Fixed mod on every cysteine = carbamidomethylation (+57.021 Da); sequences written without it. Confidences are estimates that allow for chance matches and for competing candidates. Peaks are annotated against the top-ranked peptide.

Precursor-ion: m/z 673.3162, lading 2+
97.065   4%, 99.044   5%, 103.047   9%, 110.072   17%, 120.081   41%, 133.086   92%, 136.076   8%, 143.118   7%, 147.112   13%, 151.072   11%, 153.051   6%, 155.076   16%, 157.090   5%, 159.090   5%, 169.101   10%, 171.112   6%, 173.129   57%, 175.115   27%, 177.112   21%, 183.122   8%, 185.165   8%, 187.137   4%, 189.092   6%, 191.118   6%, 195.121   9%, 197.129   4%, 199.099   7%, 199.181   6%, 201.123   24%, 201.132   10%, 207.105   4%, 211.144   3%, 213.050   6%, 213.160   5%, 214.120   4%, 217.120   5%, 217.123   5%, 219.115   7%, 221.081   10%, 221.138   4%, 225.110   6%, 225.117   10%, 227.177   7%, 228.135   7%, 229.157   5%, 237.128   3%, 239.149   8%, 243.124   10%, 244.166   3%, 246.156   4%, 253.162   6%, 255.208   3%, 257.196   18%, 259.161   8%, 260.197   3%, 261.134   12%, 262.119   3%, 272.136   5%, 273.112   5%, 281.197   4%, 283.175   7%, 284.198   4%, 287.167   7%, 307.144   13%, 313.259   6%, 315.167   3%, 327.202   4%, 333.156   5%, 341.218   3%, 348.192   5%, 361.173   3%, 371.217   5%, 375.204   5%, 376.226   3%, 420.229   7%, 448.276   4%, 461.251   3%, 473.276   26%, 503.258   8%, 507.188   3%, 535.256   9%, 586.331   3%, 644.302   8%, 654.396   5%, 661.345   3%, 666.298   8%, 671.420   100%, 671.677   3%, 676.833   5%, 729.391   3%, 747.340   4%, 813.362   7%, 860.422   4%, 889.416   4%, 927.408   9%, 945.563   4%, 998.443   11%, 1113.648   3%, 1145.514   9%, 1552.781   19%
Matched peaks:
* 147.112 = y1
* 307.144 = y2
* 420.229 = y3
* 535.256 = y4
* 666.298 = y5
* 813.362 = y6
* 927.408 = y7
* 998.443 = y8
* 1145.514 = y9
* 201.123 = b2
* 348.192 = b3
* 173.129 = a2
* 333.156 = int(FAN)
* 120.081 = F immonium
Peptide call: TVFANFMDLCK (99%)
Mods: only the fixed ones
Chemical formula: C60H92N14O17S2
Theoretical neutral mass: 1344.6206 Da
Precursor mass error: -2.1 ppm
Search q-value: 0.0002
Neutral mass: 1344.618 Da

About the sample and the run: The study examines the role of acylamino acid-releasing enzymes (AARE), proteases acting on oxidized proteins, in plant ageing in the moss Physcomitrella and in Arabidopsis. Proteomics here covers immunoprecipitations of Citrine-tagged PpAARE isoforms from Physcomitrella protonema to identify the tagged protein and its interaction partners, including other AARE isoforms. Experimental condition: organism: Physcomitrella patens. Peptides were produced with trypsin as the protease. The spectra were recorded on Q Exactive.